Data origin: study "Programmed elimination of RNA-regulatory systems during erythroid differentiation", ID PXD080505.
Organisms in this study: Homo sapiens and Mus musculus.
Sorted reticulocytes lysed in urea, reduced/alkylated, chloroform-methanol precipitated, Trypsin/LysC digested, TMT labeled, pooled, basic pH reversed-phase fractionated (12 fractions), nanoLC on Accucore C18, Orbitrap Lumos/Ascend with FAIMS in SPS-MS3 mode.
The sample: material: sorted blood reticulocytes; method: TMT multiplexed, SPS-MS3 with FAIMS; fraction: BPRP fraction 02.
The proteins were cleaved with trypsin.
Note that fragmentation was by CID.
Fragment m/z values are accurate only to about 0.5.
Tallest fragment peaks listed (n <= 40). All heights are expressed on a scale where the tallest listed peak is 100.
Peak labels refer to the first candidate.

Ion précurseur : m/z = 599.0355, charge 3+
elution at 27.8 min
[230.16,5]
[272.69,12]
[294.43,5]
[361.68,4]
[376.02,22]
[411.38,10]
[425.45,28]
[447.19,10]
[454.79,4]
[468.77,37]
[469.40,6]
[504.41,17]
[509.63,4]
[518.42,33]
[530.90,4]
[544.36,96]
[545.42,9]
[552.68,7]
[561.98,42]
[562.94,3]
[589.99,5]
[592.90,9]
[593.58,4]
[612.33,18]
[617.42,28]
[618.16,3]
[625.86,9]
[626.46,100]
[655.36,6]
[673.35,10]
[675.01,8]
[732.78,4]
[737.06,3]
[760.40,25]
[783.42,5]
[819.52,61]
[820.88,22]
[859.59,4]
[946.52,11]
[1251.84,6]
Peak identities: y2 = 447.19; y3 = 544.36; y3(2+) = 272.69; y4 = 673.35; y5 = 760.40; y6 = 859.59; y7 = 946.52; b1(2+) = 294.43; b2(2+) = 376.02; b3(2+) = 425.45; b4(2+) = 468.77; b5(2+) = 518.42; b6(2+) = 561.98; b7 = 1251.84; b7(2+) = 626.46; b8(2+) = 675.01; y4-H2O = 655.36; b7-H2O(2+) = 617.42; precursor-H2O(3+) = 592.90; y3 isotope = 545.42
Proposed sequence: [TMT6plex]-K[TMT6plex]YVSVSEPAK[TMT6plex] (prob. 0.99)
Chemical formula: C74[13C]12H142N15[15N]3O22
Mass error: -0.7 ppm
Backbone bonds with an ion: 8 of 9
Taxon: Mus musculus
Residues whose order the peaks leave open: A9-K10